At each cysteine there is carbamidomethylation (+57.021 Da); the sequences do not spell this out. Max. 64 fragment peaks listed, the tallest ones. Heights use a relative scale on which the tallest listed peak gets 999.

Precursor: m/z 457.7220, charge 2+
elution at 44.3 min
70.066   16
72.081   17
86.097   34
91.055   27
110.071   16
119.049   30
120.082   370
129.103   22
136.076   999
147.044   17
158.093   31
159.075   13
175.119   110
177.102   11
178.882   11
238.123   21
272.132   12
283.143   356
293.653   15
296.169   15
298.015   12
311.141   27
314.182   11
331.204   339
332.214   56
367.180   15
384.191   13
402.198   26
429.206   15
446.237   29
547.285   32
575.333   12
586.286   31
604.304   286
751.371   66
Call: YFGTDGVR
Est. probability: 99%
Matched intensity: 89%; Bond coverage: 6 of 7; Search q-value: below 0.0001; From protein: Phosphoglucosamine mutase (glmM, Q04JI8); Position in protein: 4-11; Species: Streptococcus pneumoniae; Neutral mass: 913.429 Da; Order not shown by the fragments: G6-V7
Peak annotations:
72.081  immonium V
120.082  immonium F
136.076  immonium Y
158.093  y1-NH3
159.075  int. GT
175.119  y1
283.143  a2
293.653  y6-H2O++
311.141  b2
314.182  y3-NH3
331.204  y3
367.180  y7-H2O++
429.206  y4-NH3
446.237  y4
547.285  y5
586.286  y6-H2O
604.304  y6
751.371  y7

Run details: Organisms in this study: Streptococcus pneumoniae TIGR4 and Streptococcus pneumoniae D39. Sample details: strain: D39; genotype: wild type; material: cell lysate; extract: size-exclusion fractions 4-5, >10 kDa, SDS-PAGE band. Protease for the digest: trypsin. The measurements were made on Q Exactive HF.